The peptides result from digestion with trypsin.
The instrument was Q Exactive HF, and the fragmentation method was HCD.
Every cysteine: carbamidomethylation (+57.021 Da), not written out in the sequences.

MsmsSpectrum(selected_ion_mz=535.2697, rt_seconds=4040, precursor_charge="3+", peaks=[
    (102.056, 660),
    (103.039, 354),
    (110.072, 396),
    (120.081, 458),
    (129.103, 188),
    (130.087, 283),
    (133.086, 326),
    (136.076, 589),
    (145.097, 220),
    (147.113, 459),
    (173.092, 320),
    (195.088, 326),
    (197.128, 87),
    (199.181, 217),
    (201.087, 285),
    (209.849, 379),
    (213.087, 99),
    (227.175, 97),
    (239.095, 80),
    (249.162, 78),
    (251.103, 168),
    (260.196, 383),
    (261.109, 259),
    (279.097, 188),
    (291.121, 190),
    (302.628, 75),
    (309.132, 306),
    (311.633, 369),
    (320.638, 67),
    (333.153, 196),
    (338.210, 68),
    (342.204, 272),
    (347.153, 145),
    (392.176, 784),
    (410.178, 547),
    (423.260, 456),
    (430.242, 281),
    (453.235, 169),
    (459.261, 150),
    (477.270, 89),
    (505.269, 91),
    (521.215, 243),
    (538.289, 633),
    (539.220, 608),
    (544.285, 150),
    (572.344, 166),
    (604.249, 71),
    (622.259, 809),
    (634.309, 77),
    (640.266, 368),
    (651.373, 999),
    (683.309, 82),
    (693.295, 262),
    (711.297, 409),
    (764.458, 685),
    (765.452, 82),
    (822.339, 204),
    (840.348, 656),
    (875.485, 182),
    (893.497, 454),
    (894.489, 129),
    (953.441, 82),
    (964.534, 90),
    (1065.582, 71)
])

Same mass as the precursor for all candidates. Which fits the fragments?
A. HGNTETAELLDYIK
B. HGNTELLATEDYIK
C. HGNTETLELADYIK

It's A: HGNTETAELLDYIK. The counts of b and y ions that match are 18 for A, 9 for B and 12 for C.

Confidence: confident
Peak labels:
immonium E	102.06
immonium H	110.07
y1-H2O	129.10
y1-NH3	130.09
immonium Y	136.08
int. TA-CO	145.10
y1	147.11
int. TA	173.09
b2	195.09
int. LL-CO	199.18
int. AE	201.09
int. LL	227.18
int. DY-CO	251.10
y2	260.20
b5-H2O++	261.11
int. DY	279.10
b3-H2O	291.12
b3	309.13
b6-H2O++	311.63
b6++	320.64
int. LLD	342.20
b7-H2O++	347.15
b4	410.18
y3	423.26
int. LLDY	505.27
b5-H2O	521.22
y4	538.29
b5	539.22
b6-H2O	622.26
b6	640.27
y5	651.37
a7	683.31
b7-H2O	693.30
b7	711.30
y6	764.46
b8-H2O	822.34
b8	840.35
y7-H2O	875.49
y7	893.50
b9	953.44
y8	964.53
y9	1065.58